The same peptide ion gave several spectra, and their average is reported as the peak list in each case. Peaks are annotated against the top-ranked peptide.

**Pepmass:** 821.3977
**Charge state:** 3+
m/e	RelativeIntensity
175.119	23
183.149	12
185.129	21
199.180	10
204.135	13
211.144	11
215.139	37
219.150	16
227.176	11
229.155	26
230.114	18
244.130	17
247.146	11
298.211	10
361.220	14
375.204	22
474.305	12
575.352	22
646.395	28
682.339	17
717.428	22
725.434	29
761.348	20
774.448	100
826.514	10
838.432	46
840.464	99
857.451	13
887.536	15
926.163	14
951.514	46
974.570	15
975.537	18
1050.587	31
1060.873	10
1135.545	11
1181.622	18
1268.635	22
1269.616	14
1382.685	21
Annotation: 175.12 (y1), 219.15 (a2), 244.13 (internal AAT), 247.15 (b2), 361.22 (y3), 375.20 (b3), 474.31 (y4), 575.35 (y5), 646.40 (y6), 717.43 (y7), 774.45 (y8), 857.45 (b8), 887.54 (y9), 974.57 (y10), 1135.55 (b10)
Suggested sequence: FVQPGTQVYDLGC[Phospho]SLGAATLSVR
How sure: very high
Competing matches: -
PTMs: phosphorylation on C13
Theoretical neutral mass: 2461.1713 Da
Share of listed intensity explained: 37%
Bonds covered: 13 of 22
Species: Escherichia coli
Stretches of unproven order: F1-V2, P4-V8, Y9-D10, L11-C13, S21-V22

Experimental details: The sample material stems from Escherichia coli. Tandem mass spectra were obtained by HCD.